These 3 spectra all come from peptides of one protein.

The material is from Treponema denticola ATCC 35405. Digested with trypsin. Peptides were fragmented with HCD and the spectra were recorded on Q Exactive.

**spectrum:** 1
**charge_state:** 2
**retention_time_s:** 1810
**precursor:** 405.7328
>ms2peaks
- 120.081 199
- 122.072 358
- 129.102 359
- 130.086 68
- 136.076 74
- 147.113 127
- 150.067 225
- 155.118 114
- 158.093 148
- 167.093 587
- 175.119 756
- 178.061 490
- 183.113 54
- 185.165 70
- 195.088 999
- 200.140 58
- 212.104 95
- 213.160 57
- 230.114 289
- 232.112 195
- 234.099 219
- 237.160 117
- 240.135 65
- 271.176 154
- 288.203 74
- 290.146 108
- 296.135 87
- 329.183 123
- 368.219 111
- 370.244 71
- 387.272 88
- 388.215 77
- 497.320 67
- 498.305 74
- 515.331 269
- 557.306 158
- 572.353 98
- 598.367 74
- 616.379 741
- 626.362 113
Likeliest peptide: GHTQVLR
Confidence: 0.99
Alternatives: nothing close
Fragment annotation: [(195.088, "b2"), (175.119, "y1"), (616.379, "y5"), (167.093, "a2"), (230.114, "internal TQ"), (515.331, "y4"), (271.176, "y2-NH3"), (158.093, "y1-NH3"), (329.183, "internal TQV"), (368.219, "y6-H2O++"), (212.104, "internal TQ-H2O"), (387.272, "y3"), (296.135, "b3"), (498.305, "y4-NH3"), (598.367, "y5-H2O"), (288.203, "y2"), (370.244, "y3-NH3"), (185.165, "internal VL-CO"), (497.320, "y4-H2O"), (213.160, "internal VL")]

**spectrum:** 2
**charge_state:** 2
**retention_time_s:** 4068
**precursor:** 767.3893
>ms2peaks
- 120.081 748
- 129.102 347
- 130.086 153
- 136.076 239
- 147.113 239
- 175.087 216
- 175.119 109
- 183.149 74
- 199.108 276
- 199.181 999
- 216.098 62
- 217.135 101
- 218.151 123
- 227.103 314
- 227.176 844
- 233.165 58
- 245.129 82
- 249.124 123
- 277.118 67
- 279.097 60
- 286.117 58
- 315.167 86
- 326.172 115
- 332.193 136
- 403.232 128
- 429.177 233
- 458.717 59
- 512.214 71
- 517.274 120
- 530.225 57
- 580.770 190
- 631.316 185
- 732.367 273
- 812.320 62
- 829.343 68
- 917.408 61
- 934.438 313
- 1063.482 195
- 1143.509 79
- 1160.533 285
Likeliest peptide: ILFPEW(ox)TNNANAK
Confidence: 0.90
Alternatives: nothing close
Fragment annotation: [(199.181, "a2"), (227.176, "b2"), (120.081, "F immonium"), (129.102, "y1-H2O"), (227.103, "internal PE"), (934.438, "y8"), (1160.533, "y10"), (199.108, "internal PE-CO"), (732.367, "y7"), (147.113, "y1"), (429.177, "internal PEW(ox)"), (1063.482, "y9"), (580.770, "y10++"), (631.316, "y6"), (130.086, "y1-NH3"), (332.193, "y3"), (403.232, "y4"), (218.151, "y2"), (517.274, "y5"), (217.135, "internal FP-CO"), (315.167, "y3-NH3"), (245.129, "internal FP"), (1143.509, "y10-NH3"), (216.098, "internal TN"), (917.408, "y8-NH3"), (458.717, "y8-H2O++"), (530.225, "internal PEW(ox)T")]

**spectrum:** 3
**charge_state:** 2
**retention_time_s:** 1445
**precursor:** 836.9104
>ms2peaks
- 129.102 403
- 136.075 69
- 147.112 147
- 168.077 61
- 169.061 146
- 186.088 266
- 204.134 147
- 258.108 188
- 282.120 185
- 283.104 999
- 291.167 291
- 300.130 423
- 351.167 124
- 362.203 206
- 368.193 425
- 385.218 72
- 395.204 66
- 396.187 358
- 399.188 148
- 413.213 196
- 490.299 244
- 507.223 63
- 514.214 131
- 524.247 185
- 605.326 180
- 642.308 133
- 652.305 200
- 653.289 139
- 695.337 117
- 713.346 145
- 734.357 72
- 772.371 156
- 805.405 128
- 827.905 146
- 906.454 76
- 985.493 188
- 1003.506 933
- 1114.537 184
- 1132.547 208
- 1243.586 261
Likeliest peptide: QGNLQEPTAEDKASGK
Confidence: 0.99
Alternatives: nothing close
Fragment annotation: [(283.104, "b3-NH3"), (1003.506, "y10"), (300.130, "b3"), (129.102, "y1-H2O"), (396.187, "b4-NH3"), (291.167, "y3"), (186.088, "b2"), (1243.586, "y12-NH3"), (490.299, "y5"), (1132.547, "y11"), (362.203, "y4"), (652.305, "b6-H2O"), (413.213, "b4"), (258.108, "internal QE"), (985.493, "y10-H2O"), (282.120, "b3-H2O"), (524.247, "b5-NH3"), (1114.537, "y11-H2O"), (605.326, "y6"), (399.188, "internal EPTA"), (204.134, "y2"), (147.112, "y1"), (827.905, "precursor-H2O++"), (169.061, "b2-NH3"), (653.289, "b6-NH3"), (642.308, "internal PTAEDK"), (514.214, "internal PTAED"), (805.405, "y8"), (906.454, "y9"), (385.218, "a4"), (395.204, "b4-H2O"), (168.077, "b2-H2O")]

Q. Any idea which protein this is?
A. Flagellar filament outer layer protein (flaA, Q73M00).

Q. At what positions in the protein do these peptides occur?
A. ILFPEWTNNANAK (120-132), QGNLQEPTAEDKASGK (151-166), GHTQVLR (319-325).

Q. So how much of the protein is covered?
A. 36 out of 349 residues (10%).